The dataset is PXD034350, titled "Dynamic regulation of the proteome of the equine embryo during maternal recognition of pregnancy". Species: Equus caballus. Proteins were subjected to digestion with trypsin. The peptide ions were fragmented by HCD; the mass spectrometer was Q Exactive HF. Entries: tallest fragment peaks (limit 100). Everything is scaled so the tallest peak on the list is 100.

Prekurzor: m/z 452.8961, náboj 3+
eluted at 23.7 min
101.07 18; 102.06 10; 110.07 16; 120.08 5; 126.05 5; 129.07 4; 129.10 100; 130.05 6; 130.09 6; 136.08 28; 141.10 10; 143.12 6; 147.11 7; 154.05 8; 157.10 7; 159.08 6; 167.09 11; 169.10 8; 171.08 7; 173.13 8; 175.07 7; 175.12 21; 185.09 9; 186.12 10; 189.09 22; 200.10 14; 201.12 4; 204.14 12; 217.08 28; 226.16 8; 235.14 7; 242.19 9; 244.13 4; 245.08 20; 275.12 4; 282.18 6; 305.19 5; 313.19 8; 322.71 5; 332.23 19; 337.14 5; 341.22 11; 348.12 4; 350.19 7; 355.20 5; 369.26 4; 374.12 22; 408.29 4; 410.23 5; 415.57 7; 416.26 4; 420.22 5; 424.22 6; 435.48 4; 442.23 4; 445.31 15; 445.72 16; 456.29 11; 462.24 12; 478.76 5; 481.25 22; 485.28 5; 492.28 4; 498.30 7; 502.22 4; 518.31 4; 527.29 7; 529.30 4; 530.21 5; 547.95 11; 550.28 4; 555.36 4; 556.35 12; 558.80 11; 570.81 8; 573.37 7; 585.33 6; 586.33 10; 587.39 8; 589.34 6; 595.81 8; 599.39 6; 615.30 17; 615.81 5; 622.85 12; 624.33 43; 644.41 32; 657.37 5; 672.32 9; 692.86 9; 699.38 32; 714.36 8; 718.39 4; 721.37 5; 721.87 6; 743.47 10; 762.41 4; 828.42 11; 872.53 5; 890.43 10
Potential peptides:
1) SESPKEPE(cam)QLR | possible
Ion assignments: 175.12: y1 +R | 416.26: y3 +QL | 699.38: y5 +PE(cam) | 350.19: y5++ | 828.42: y6 +E | 478.76: y7++ +K | 527.29: y8++ +P | 570.81: y9++ +S | 217.08: b2 +SE | 189.09: a2 | 101.07: imm. Q | 102.06: imm. E